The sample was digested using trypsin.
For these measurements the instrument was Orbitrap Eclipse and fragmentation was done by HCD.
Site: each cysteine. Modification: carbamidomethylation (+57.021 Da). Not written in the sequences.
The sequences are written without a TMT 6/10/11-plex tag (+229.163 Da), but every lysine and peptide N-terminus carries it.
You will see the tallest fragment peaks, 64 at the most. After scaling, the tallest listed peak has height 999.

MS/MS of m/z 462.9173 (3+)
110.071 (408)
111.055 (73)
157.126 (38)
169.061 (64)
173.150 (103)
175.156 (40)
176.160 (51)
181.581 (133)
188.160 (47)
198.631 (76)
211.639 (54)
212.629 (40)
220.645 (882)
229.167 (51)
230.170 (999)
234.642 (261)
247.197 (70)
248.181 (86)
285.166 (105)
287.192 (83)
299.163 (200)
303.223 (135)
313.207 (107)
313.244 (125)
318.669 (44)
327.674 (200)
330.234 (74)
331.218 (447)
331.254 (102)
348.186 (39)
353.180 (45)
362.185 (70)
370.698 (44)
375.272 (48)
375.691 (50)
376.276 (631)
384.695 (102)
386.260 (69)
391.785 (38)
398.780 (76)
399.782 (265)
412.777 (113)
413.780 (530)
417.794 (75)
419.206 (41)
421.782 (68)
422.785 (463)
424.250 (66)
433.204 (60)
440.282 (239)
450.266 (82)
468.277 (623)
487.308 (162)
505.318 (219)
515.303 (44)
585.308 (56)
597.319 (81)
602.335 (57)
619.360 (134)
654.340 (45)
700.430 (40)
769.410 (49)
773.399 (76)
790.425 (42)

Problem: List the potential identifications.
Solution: THEGNNEK
P(correct): 0.99

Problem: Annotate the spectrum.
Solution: 376.276 [y1+]; 505.318 [y2+]; 619.360 [y3+]; 790.425 [y5+]; 331.218 [b1+]; 468.277 [b2+]; 234.642 [b2++]; 597.319 [b3+]; 299.163 [b3++]; 654.340 [b4+]; 327.674 [b4++]; 384.695 [b5++]; 487.308 [y2-H2O+]; 602.335 [y3-NH3+]; 773.399 [y5-NH3+]; 450.266 [b2-H2O+]; 318.669 [b4-H2O++]; 375.691 [b5-H2O++]; 433.204 [b6-NH3++]; 303.223 [a1+]; 440.282 [a2+]; 110.071 [Imm-H]; 230.170 [whole tag]